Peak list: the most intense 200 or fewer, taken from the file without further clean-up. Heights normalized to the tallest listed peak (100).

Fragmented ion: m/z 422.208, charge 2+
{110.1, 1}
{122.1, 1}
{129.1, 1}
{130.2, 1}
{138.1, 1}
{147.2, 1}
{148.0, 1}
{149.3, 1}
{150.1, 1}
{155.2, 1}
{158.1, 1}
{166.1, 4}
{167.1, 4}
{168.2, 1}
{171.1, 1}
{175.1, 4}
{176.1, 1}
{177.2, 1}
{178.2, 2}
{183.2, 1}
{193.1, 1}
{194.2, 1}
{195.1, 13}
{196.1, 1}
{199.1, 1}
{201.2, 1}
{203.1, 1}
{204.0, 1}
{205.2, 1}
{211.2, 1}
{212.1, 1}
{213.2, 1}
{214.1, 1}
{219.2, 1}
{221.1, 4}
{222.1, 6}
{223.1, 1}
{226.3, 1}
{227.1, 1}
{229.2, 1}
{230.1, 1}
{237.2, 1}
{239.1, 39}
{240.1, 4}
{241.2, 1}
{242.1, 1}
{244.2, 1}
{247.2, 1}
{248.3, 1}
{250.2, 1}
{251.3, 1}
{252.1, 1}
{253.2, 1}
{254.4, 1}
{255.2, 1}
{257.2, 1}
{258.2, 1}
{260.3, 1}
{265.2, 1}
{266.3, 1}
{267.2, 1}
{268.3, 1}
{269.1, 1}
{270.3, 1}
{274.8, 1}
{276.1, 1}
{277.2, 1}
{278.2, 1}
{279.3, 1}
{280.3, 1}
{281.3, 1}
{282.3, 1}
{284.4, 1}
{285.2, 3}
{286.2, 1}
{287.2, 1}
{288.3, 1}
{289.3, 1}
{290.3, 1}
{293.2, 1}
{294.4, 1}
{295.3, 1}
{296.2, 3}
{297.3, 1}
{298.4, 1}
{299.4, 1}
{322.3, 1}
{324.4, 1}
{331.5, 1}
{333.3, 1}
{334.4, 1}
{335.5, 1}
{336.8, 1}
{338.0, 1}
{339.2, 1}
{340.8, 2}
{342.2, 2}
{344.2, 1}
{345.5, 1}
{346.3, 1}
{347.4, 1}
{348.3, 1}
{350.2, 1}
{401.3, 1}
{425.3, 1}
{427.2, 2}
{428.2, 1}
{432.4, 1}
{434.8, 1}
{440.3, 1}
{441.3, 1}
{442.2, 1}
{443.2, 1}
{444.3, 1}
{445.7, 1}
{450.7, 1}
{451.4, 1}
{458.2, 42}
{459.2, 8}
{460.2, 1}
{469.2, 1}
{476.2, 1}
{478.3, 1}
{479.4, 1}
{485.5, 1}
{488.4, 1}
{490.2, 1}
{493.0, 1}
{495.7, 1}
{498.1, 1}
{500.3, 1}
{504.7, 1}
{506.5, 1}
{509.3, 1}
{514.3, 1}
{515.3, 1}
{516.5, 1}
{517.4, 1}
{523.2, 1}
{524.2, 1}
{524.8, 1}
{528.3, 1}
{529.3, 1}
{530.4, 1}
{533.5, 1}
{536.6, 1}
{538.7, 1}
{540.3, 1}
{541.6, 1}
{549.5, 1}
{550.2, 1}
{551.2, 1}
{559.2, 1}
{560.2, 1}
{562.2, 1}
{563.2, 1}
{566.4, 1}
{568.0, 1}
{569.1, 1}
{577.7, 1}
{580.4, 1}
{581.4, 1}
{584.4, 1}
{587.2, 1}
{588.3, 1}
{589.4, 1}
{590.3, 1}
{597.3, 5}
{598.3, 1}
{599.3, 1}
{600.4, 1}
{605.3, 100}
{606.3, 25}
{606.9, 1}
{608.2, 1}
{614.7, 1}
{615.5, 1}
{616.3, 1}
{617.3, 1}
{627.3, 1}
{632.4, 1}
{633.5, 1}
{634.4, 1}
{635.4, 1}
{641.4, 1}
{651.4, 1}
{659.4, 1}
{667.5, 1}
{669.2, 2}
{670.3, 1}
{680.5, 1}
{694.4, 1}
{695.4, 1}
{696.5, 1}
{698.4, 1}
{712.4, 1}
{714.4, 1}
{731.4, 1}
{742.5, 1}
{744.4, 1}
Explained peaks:
mz,ion
605.3,y5
458.2,y4
239.1,b2
606.3,y5 M+1
459.2,y4 M+1
221.1,b2-H2O
175.1,y1
669.2,b6
670.3,b6 M+1
Peptide call: THFGPER (secure, 98%)
Elemental formula: C37H54N12O11; Monoisotopic mass: 842.4035 Da; Explained intensity: 64%; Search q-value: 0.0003; Protein: Ubiquinone biosynthesis protein (B9G79_16195, A0A1Z3NC11); Position in protein: 375-381; Species: Bdellovibrio bacteriovorus

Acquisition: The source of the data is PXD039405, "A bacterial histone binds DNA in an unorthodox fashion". Sample conditions: organism: Bdellovibrio bacteriovorus; material: cells; extract: sucrose gradient top fraction (soluble cytosolic proteins); method: LTQ Orbitrap Velos, CID, 120 min stepped gradient. Protease used: trypsin. The peptide ions were fragmented by CID. MS2 resolution: low (0.5 m/z tolerance).